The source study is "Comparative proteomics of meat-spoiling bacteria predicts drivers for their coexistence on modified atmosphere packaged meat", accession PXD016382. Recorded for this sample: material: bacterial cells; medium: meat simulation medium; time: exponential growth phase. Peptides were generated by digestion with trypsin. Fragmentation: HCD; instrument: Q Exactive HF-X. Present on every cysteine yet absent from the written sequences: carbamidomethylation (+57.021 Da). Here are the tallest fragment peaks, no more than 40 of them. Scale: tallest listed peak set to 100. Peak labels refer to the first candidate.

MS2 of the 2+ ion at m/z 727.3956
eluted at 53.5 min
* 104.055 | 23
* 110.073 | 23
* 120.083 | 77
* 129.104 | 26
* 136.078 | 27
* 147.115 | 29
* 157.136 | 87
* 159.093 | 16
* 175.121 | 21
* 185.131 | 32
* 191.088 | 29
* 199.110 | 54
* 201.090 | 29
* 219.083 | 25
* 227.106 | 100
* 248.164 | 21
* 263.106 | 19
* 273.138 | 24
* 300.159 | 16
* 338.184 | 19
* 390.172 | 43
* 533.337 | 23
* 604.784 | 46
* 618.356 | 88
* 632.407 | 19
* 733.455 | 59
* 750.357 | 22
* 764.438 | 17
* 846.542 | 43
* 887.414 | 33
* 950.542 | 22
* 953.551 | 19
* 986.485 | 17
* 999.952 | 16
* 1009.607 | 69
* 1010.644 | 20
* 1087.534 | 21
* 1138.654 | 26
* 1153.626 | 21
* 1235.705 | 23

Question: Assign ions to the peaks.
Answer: y11(2+) at 618.36 | y9 at 1009.61 | y7 at 733.46 | y8 at 846.54 | int(PEY) at 390.17 | a2 at 191.09 | y1 at 147.12 | imm. Y at 136.08 | y1-H2O at 129.10 | y10 at 1138.65 | b2 at 219.08 | y11 at 1235.71 | y5 at 533.34 | imm. M at 104.06 | y2 at 248.16 | y6 at 632.41

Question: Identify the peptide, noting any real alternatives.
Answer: MSPEYLTVTALTK
P(correct): 99%
Likely co-fragmented peptide: AIFDEYDELTVHEVSMER, 3+, precursor 728.35. Ions: y1 at 175.12 | b2 at 185.13 | y6 at 750.36 | y7 at 887.41 | y8 at 986.49 | y9 at 1087.53